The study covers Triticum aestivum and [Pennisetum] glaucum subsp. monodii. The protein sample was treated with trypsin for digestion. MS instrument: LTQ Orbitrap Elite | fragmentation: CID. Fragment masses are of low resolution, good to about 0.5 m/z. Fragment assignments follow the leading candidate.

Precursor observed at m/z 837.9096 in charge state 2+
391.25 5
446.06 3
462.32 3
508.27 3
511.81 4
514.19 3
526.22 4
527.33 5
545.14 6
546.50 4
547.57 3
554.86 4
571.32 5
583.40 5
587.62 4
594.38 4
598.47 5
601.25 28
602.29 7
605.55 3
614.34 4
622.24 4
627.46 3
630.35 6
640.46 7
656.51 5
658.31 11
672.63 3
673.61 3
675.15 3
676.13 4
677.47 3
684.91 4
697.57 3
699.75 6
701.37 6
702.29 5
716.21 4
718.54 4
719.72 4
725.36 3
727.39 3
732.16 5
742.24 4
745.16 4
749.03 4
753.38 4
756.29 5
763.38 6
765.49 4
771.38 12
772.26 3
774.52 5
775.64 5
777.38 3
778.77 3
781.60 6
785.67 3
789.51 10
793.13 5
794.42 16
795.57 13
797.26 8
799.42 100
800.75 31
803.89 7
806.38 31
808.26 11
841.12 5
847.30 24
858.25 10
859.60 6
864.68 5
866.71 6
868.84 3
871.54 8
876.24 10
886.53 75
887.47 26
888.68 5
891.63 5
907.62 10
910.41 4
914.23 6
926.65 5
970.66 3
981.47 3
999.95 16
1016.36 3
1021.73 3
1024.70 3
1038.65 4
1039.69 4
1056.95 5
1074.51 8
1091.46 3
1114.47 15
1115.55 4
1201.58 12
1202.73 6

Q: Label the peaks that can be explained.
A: 391.25 = y3; 601.25 = y5; 799.42 = y7; 886.53 = y8; 1114.47 = y10; 1201.58 = y11; 789.51 = b8; 876.24 = b9; 1074.51 = b11; 658.31 = b7-18; 771.38 = b8-18; 858.25 = b9-18; 602.29 = y5 isotope; 772.26 = b8-18 isotope; 887.47 = y8 isotope; 1115.55 = y10 isotope; 1202.73 = y11 isotope

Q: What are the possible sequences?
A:
1. LSGSESDLSPTPLSER (99%)